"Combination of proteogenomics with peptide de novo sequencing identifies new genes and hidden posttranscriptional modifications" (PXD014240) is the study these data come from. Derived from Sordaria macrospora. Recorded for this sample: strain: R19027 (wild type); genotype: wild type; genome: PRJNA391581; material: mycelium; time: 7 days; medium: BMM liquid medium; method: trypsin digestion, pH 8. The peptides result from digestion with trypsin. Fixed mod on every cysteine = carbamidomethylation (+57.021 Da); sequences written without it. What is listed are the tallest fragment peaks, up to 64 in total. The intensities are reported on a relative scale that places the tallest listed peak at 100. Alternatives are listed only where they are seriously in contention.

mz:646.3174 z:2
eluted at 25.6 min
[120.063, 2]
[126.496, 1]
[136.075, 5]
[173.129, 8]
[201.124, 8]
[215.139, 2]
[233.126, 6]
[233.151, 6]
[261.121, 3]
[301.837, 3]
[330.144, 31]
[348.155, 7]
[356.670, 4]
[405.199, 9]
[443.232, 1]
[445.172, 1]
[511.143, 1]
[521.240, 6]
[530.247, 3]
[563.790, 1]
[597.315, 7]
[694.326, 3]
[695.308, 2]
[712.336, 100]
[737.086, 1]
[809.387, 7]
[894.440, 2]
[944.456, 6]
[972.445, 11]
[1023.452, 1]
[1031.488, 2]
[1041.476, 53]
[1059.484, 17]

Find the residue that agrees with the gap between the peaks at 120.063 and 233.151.
Subtraction gives 113.088, which matches the residue mass of leucine or isoleucine (L/I) (113.084).

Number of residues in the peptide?
Peptide length = 12 residues.

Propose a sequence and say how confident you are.
1) RPASNADPYSIT (very strong, 99%)

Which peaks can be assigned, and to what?
120.063,y1
136.075,immonium Y
173.129,int(SI-28)
201.124,int(SI)
215.139,y2-18
233.126,int(PY-28)
233.151,y2
261.121,int(PY)
348.155,b7-17^2+
356.670,b7^2+
405.199,b8^2+
521.240,b10-18^2+
530.247,b10^2+
597.315,b6
694.326,b7-18
695.308,b7-17
712.336,b7
809.387,b8
944.456,a9
972.445,b9
1031.488,a10
1041.476,b10-18
1059.484,b10

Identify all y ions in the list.
y1 and y2.

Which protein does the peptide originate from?
Glutamine synthetase (SMACR_09041, A0A8S8ZJC2), residues 340 to 351.